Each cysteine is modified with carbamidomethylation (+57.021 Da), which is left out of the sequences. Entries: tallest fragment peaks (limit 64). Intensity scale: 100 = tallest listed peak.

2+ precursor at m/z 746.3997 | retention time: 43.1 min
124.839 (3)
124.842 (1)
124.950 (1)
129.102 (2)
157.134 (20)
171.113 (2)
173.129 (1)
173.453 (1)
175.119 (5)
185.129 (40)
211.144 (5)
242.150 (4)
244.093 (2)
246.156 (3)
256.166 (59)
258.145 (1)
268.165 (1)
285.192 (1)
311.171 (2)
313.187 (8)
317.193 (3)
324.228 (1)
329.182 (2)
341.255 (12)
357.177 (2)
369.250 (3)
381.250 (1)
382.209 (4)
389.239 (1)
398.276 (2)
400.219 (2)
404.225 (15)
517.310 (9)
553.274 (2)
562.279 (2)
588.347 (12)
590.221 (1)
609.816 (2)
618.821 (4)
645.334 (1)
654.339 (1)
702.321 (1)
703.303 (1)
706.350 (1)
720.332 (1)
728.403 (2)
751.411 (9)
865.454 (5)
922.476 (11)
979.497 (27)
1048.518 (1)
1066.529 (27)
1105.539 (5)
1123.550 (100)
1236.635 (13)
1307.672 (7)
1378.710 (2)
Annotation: 175.119 (y1 +R) | 246.156 (y2 +A) | 317.193 (y3 +A) | 404.225 (y4 +S) | 517.310 (y5 +I) | 588.347 (y6 +A) | 751.411 (y7 +Y) | 865.454 (y8 +N) | 922.476 (y9 +G) | 979.497 (y10 +G) | 1066.529 (y11 +S) | 1123.550 (y12 +G) | 562.279 (y12^2) | 1236.635 (y13 +I) | 618.821 (y13^2) | 1307.672 (y14 +A) | 654.339 (y14^2) | 1378.710 (y15 +A) | 185.129 (b2 +IA) | 256.166 (b3 +A) | 369.250 (b4 +I) | 1048.518 (y11-H2O) | 1105.539 (y12-H2O) | 553.274 (y12-H2O^2) | 609.816 (y13-H2O^2) | 645.334 (y14-H2O^2) | 157.134 (a2) | 341.255 (a4) | 171.113 (int. IG) | 242.150 (int. AIG) | 258.145 (int. IGS) | 313.187 (int. AAIG) | 329.182 (int. AIGS)
Possible peptides: {"IAAIGSGGNYAISAAR": 0.99}
Mods: none
Calculated monoisotopic mass: 1490.7841 Da
Cleavages seen: 15 of 15
Organism: Sulfurospirillum multivorans
Observed mass: 1490.785 Da
Order not shown by the fragments: none

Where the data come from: Species in the dataset: Sulfurospirillum multivorans and Sulfurospirillum cavolei NBRC 109482. Recorded for this sample: material: cells; extract: crude extract, short SDS gel cleanup. The enzyme used for digestion was trypsin. Which instrument and fragmentation? Orbitrap Fusion and HCD.